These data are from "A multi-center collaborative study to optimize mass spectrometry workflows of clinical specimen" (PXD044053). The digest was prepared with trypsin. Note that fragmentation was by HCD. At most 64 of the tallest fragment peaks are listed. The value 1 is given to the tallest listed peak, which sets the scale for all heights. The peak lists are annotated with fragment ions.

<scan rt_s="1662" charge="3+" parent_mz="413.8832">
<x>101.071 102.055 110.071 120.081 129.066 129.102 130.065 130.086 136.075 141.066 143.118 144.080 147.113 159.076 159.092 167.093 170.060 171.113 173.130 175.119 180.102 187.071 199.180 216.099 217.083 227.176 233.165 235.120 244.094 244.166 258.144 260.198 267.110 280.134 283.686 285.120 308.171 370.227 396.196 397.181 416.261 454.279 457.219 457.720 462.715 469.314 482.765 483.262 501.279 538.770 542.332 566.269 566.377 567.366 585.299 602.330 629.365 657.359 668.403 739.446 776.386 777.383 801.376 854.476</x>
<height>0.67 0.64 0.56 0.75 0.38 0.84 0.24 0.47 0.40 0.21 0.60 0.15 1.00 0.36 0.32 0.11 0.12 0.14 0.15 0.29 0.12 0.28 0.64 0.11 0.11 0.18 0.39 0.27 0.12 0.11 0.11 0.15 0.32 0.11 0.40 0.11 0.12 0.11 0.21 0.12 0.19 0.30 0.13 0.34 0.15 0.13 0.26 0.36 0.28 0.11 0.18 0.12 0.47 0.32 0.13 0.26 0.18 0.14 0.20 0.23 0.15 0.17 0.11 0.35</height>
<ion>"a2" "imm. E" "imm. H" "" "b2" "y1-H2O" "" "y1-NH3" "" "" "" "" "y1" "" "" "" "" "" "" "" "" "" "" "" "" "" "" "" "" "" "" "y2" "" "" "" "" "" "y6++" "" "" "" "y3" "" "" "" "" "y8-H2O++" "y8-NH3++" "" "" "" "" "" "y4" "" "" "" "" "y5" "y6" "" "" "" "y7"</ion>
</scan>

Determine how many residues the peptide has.
11 residues.

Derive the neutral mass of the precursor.
Take the m/z, subtract 1.00728, multiply what remains by 3, and you get 1238.628 Da.

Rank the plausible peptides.
AGEQDATIH[+57.0215]LK (prob. 90%)

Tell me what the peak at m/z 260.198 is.
For m/z 260.198, the assignment is y2: the last 2 residues (LK), charge 1+.

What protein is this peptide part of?
Neural cell adhesion molecule 1 (NCAM1, P13591), residues 293 to 303.

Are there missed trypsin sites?
None were missed.